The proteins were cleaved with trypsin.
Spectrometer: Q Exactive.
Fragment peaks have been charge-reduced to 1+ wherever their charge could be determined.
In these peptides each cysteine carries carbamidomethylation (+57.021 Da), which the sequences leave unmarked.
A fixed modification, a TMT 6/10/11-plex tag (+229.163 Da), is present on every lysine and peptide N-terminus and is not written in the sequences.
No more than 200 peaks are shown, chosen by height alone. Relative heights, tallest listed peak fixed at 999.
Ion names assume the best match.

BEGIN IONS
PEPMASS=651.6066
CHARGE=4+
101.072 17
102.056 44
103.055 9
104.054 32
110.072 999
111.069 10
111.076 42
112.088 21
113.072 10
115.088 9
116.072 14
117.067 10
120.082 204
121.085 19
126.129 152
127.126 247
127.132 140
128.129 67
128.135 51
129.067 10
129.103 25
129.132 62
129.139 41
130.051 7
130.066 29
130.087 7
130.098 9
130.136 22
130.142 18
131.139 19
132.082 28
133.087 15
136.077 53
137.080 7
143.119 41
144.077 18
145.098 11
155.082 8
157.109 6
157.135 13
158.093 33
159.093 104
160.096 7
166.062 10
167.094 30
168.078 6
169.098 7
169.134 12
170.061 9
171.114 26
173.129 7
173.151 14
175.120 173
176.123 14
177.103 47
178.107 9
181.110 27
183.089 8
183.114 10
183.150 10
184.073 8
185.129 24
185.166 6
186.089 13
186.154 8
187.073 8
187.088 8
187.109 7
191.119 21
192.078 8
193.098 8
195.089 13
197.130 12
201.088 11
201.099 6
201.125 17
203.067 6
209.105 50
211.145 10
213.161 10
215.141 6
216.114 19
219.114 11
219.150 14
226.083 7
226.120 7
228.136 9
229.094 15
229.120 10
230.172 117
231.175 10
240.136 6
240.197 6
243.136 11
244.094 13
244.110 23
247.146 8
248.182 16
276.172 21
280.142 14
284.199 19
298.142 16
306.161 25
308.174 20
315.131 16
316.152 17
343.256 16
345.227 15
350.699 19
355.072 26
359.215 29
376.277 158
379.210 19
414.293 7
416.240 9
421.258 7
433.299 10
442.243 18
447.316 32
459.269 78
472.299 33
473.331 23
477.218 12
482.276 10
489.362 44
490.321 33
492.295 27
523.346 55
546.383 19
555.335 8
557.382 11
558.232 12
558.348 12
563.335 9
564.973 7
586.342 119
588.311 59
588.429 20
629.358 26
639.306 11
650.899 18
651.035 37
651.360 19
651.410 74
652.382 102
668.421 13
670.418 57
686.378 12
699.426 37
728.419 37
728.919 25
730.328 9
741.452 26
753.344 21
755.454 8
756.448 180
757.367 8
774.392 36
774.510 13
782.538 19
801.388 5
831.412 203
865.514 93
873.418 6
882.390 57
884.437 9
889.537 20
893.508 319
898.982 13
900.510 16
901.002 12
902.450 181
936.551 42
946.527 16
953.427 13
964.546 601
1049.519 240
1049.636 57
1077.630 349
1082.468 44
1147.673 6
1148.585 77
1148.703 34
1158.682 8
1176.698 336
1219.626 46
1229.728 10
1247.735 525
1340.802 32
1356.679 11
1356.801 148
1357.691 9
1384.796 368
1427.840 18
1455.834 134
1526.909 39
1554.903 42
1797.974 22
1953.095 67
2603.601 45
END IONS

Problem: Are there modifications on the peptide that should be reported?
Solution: No, there is none to report.

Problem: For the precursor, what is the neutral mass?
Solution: 2602.397 Da, obtained as 4 × (m/z − 1.00728).

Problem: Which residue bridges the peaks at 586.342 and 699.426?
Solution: The interval measures 113.084 and matches leucine or isoleucine (L/I), residue mass 113.084.

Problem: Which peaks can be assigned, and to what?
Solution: [(175.120, "y_1 +R"), (345.227, "y_3 +AV"), (459.269, "y_4 +N"), (588.311, "y_5 +E"), (774.392, "y_6 +W"), (831.412, "y_7 +G"), (902.450, "y_8 +A"), (1049.519, "y_9 +F"), (1148.585, "y_10 +V"), (1219.626, "y_11 +A"), (1356.679, "y_12 +H"), (359.215, "b_1 +E"), (472.299, "b_2 +L"), (586.342, "b_3 +N"), (699.426, "b_4 +I"), (756.448, "b_5 +G"), (893.508, "b_6 +H"), (964.546, "b_7 +A"), (1077.630, "b_8 +I"), (1176.698, "b_9 +V"), (1247.735, "b_10 +A"), (1384.796, "b_11 +H"), (1455.834, "b_12 +A"), (728.419, "b_12^2"), (1554.903, "b_13 +V"), (157.109, "y_1-18"), (158.093, "y_1-17"), (442.243, "y_4-17"), (757.367, "y_6-17"), (884.437, "y_8-18"), (946.527, "b_7-18"), (1158.682, "b_9-18"), (1229.728, "b_10-18"), (558.348, "a_3"), (865.514, "a_6"), (936.551, "a_7"), (1049.636, "a_8"), (1148.703, "a_9"), (1356.801, "a_11"), (1427.840, "a_12"), (1526.909, "a_13"), (101.072, "internal-AG-28"), (129.067, "internal-AG"), (143.119, "internal-IG-28"), (157.135, "internal-AI-28"), (167.094, "internal-GH-28"), (171.114, "internal-IG"), (181.110, "internal-HA-28"), (185.129, "internal-AI"), (185.166, "internal-IV-28"), (186.089, "internal-NA"), (191.119, "internal-FA-28"), (195.089, "internal-GH"), (209.105, "internal-HA"), (213.161, "internal-IV"), (216.114, "internal-GW-28"), (219.114, "internal-FA"), (219.150, "internal-VF-28"), (226.083, "internal-EN-18"), (228.136, "internal-LN"), (244.094, "internal-EN"), (244.110, "internal-GW"), (247.146, "internal-VF"), (280.142, "internal-AHA"), (284.199, "internal-AIV"), (308.174, "internal-IGH"), (315.131, "internal-ENA"), (379.210, "internal-IGHA"), (421.258, "internal-HAIV"), (102.056, "imm E"), (110.072, "imm H"), (112.088, "imm R-17"), (120.082, "imm F"), (159.093, "imm W"), (230.172, "intact tag"), (126.129, "reporter ion"), (127.126, "reporter ion"), (127.132, "reporter ion"), (128.129, "reporter ion"), (128.135, "reporter ion"), (129.132, "reporter ion"), (129.139, "reporter ion"), (130.136, "reporter ion"), (130.142, "reporter ion"), (131.139, "reporter ion"), (111.076, "imm H iso1"), (121.085, "imm F iso1"), (160.096, "imm W iso1"), (176.123, "y_1 iso1"), (231.175, "intact tag iso1"), (728.919, "b_12^2 iso1"), (1357.691, "y_12 iso1")]

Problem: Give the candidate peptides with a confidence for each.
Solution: ELNIGHAIVAHAVFAGWENAVR
Reliability: 99%

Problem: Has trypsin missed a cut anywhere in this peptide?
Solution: None.

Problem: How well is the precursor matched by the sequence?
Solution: Taking 651.6066 as the calculated m/z, the error equals +0.1 ppm.

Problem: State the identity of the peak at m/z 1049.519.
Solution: Assignment for m/z 1049.519: y_9, i.e. the last 9 residues (FAGWENAVR), charge 1+.

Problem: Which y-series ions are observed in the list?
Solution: y1, y3, y4, y5, y6, y7, y8, y9, y10, y11 and y12.